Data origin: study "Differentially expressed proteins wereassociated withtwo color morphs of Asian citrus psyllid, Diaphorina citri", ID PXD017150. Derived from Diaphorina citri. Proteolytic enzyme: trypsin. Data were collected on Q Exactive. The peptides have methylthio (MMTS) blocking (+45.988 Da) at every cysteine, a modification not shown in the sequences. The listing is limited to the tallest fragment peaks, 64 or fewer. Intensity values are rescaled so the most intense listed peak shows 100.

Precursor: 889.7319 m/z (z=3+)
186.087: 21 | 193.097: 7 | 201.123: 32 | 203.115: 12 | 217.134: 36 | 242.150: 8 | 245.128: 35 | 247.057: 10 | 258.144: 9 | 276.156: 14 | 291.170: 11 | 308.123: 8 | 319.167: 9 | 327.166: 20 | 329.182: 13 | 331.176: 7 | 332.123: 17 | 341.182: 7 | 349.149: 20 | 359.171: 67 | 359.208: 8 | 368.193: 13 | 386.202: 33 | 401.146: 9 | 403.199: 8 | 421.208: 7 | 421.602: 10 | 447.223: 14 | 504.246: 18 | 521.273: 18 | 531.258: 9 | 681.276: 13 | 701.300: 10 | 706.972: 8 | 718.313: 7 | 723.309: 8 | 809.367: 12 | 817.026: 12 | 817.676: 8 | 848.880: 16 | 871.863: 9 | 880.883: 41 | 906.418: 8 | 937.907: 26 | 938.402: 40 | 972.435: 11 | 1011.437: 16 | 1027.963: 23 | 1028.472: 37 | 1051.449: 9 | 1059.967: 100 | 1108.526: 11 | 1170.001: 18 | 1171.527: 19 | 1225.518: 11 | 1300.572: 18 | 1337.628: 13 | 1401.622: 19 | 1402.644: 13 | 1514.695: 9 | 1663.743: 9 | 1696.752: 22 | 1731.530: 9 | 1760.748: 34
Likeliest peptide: SLQGYPFNPCLTEAQYKEM(+15.99)EEK (prob. 0.99)
PTMs: oxidation on M19; Calculated monoisotopic mass: 2666.1703 Da; Precursor error: +1.4 ppm; Explained intensity: 75%; Precursor neutral mass: 2666.174 Da; Order not fixed by the main ion series: S1-L2, P9-C10, A14-Q15, E18-E20, E21-K22
Labelled peaks: 1059.967 (y17²⁺); 359.171 (int PFN); 880.883 (y14²⁺); 938.402 (y15²⁺ 13C); 1028.472 (y17-CH4SO²⁺ 13C); 217.134 (int PF-CO); 245.128 (int PF); 1760.748 (y14); 386.202 (b4); 201.123 (b2); 937.907 (y15²⁺); 1027.963 (y17-CH4SO²⁺); 1696.752 (y14-CH4SO); 186.087 (int QG); 349.149 (int QGY); 1401.622 (y11); 1171.527 (y9); 1170.001 (y19²⁺); 1300.572 (y10); 1011.437 (y16²⁺); 848.880 (y14-CH4SO²⁺); 276.156 (y2); 329.182 (b3); 368.193 (b4-H2O); 1337.628 (y11-CH4SO); 681.276 (y5); 809.367 (y6); 1225.518 (y20-NH3²⁺); 972.435 (y7); 247.057 (int PC); 531.258 (b5-H2O); 1514.695 (y12); 1051.449 (y17-NH3²⁺); 258.144 (y2-H2O); 871.863 (y14-H2O²⁺); 242.150 (int LQ); 403.199 (int YKE-H2O); 421.208 (int YKE)